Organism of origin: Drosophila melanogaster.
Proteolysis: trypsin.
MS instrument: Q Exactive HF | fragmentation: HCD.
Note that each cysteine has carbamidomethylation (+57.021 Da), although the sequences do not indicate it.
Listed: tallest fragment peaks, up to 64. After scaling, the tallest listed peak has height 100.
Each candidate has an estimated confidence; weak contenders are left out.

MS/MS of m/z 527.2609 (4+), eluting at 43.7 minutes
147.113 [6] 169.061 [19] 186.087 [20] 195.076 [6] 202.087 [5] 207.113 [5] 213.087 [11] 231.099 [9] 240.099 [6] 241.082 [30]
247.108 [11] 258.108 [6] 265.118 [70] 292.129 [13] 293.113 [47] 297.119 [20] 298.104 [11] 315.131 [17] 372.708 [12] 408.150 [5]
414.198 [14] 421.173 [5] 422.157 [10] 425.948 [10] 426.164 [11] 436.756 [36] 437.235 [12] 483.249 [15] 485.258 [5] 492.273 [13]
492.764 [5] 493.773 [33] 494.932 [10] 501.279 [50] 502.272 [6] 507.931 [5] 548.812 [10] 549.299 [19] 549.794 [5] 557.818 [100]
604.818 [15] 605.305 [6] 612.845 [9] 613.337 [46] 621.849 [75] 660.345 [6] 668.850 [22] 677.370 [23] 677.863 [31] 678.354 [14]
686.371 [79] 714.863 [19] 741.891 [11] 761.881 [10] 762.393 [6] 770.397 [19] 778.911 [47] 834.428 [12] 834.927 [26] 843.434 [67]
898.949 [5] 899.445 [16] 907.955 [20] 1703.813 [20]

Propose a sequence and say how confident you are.
GAYEEGQEQLEAVRRENK
Estimated probability: 99%

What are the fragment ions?
557.818 y9(2+); 686.371 y11(2+); 621.849 y10(2+); 265.118 int(YE-CO); 843.434 y14(2+); 501.279 y8(2+); 293.113 int(YE); 778.911 y13(2+); 613.337 y10-NH3(2+); 436.756 y7(2+); 677.863 y11-NH3(2+); 834.927 y14-NH3(2+); 677.370 y11-H2O(2+); 907.955 y15(2+); 186.087 int(GQ); 297.119 int(EGQ-H2O); 770.397 y13-NH3(2+); 315.131 int(EGQ); 899.445 y15-NH3(2+); 292.129 b3; 492.273 y8-H2O(2+); 834.428 y14-H2O(2+); 741.891 y12-NH3(2+); 422.157 int(YEE); 548.812 y9-H2O(2+); 612.845 y10-H2O(2+); 240.099 int(QE-H2O); 147.113 y1; 258.108 int(QE); 421.173 b4; 898.949 y15-H2O(2+); 492.764 y8-NH3(2+)

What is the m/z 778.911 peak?
Peak m/z 778.911 -> y13(2+): the last 13 residues (GQEQLEAVRRENK), charge 2+.

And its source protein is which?
Myosin heavy chain, muscle (Mhc, P05661), residues 1485 to 1502; it is shared, with other genes numbering 1.